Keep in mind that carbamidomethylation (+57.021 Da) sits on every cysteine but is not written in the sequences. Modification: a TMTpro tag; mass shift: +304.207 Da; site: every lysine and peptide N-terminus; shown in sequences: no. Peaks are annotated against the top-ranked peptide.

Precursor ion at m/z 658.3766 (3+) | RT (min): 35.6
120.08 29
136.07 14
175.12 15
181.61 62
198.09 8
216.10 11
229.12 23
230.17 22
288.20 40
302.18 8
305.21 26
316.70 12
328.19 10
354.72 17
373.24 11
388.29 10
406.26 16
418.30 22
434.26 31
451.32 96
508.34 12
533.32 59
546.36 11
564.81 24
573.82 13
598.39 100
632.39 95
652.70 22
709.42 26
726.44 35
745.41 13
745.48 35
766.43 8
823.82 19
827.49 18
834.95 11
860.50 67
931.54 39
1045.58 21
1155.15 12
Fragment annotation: y2 (598.39), y1 (451.32), b3 (632.39), b5 (860.50), b2 (533.32), b6 (931.54), b4 (745.48), y3 (726.44), b1 (434.26), immonium F (120.08), y3-NH3 (709.42), whole tag (305.21), internal LD (229.12), precursor-NH3+++ (652.70), b7 (1045.58), y4 (827.49), a1 (406.26), internal NT (216.10), internal VLD (328.19), internal NT-H2O (198.09)
Putative IDs:
#1 EVVLDANTTQFK | secure
Modifications: only the fixed ones
Calculated mass: 1972.1126 Da
Mass error: -2.4 ppm
Intensity explained: 68%
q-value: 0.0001
Protein: 1-phosphatidylinositol 4,5-bisphosphate phosphodiesterase beta-3 (PLCB3, Q01970)
Organism: Homo sapiens
Neutral mass: 1972.108 Da
Order taken from the database: none

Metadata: Sample source (organism): Homo sapiens. Recorded for this sample: material: Merkel cell carcinoma cells. Enzyme used for proteolysis: trypsin. Spectra were acquired by HCD fragmentation; the instrument was Orbitrap Eclipse.